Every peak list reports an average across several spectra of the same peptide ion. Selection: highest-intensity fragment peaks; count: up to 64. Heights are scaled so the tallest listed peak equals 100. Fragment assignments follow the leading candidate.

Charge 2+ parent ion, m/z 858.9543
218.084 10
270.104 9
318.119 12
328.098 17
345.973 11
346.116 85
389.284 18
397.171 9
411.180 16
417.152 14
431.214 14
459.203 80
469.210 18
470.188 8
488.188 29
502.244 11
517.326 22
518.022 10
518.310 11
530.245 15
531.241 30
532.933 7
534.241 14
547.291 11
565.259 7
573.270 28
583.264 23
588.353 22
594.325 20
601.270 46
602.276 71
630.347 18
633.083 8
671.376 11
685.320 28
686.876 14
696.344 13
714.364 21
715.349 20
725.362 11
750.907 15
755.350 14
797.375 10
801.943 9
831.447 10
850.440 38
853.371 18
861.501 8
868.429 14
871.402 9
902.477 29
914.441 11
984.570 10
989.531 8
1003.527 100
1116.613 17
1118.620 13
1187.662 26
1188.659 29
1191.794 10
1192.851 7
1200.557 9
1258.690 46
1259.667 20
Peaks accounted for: a3 = 318.12; b3 = 346.12; a4 = 431.21; b4 = 459.20; a5 = 502.24; y4 = 517.33; b5 = 530.25; b6-H2O = 583.26; y5 = 588.35; y11++ = 594.33; b6 = 601.27; b7-H2O = 696.34; b7 = 714.36; y14++ = 750.91; b8-H2O = 797.38; y7 = 831.45; p-NH3++ = 850.44; b9-H2O = 868.43; y8 = 902.48; y9 = 1003.53; y10 = 1116.61; y11 = 1187.66; y11 iso1 = 1188.66; b12 = 1200.56; y12 = 1258.69
Peptide call: DTEIAALTAENAELKK, 99%
Modifications: none
Formula: C73H125N19O28
Theoretical neutral mass: 1715.8941 Da
Bond coverage: 10 of 15

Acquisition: Biological source: Zea mays. Fragmentation technique: CID.